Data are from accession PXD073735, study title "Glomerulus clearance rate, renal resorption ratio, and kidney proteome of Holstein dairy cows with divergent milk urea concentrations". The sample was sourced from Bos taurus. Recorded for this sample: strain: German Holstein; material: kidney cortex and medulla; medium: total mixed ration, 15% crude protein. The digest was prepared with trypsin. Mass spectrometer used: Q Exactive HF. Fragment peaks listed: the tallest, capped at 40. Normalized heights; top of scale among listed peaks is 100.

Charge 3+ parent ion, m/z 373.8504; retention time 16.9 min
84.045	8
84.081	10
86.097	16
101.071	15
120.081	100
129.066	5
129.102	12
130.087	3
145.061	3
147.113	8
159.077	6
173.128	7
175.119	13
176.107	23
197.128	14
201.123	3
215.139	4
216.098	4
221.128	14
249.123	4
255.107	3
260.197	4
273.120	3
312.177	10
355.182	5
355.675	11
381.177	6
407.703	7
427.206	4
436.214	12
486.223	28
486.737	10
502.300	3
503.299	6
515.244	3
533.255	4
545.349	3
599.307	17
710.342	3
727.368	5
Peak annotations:
m/z 84.045: imm. Q-NH3
m/z 86.097: imm. L/I
m/z 101.071: imm. Q
m/z 120.081: imm. F
m/z 145.061: internal-GS
m/z 159.077: internal-TG
m/z 175.119: y1
m/z 216.098: internal-SQ
m/z 221.128: a2
m/z 249.123: b2
m/z 255.107: internal-GSQ-H2O
m/z 273.120: internal-GSQ
m/z 312.177: y2
m/z 355.675: y5-NH3(2+)
m/z 407.703: y6(2+)
m/z 427.206: y7-H2O(2+)
m/z 436.214: y7(2+)
m/z 486.223: y3
m/z 486.737: y8(2+)
m/z 599.307: y4
m/z 710.342: y5-NH3
m/z 727.368: y5
Potential peptides:
1) FTGSQIC[Propionamide]HR, probability 99%
Chemical formula: C47H74N16O14S; Precursor error: +0.2 ppm; Explained intensity: 71%; Backbone bonds with an ion: 8 of 8; Protein match: Cytochrome b-c1 complex subunit 1, mitochondrial (UQCRC1, P31800); Taxon: Bos taurus; Residues whose order the peaks leave open: none